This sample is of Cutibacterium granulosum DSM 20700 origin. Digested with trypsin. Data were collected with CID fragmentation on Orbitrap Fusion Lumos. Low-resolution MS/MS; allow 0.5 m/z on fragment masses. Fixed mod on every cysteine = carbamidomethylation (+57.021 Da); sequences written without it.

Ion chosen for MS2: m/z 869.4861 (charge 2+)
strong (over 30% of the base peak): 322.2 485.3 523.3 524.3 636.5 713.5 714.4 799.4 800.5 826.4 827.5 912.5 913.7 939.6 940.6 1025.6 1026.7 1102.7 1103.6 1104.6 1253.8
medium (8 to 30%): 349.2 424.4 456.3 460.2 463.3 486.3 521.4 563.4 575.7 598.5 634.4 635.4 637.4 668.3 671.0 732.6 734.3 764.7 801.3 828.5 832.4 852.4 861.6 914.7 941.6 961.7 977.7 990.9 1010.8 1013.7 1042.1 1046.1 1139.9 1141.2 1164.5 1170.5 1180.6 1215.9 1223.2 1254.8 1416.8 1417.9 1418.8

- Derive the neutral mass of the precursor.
  1736.958 Da [(m/z − 1.00728) × 2].

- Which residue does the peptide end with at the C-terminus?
  Arginine, i.e. R.

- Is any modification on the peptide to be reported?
  Yes. What should be reported: cyclisation to pyroglutamate on the N-terminus.

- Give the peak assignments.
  [(826.4, "y6"), (485.3, "y3"), (523.3, "b5"), (1102.7, "y8"), (939.6, "y7"), (636.5, "b6"), (322.2, "y2"), (713.5, "y5"), (799.4, "b7"), (912.5, "b8"), (1025.6, "b9"), (1103.6, "y8 13C"), (827.5, "y6 13C"), (1253.8, "b11"), (940.6, "y7 13C"), (486.3, "y3 13C"), (1254.8, "b11 13C"), (1416.8, "b12"), (637.4, "b6 13C"), (598.5, "y4"), (1417.9, "b12 13C")]

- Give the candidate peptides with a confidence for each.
  (pyro)-QLLNALYILDLYFR, 99%

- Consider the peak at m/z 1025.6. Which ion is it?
  The m/z 1025.6 peak is b9, meaning the first 9 residues (QLLNALYIL), charge 1+.

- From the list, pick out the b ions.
  b5, b6, b7, b8, b9, b11 and b12.

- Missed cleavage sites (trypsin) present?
  Zero.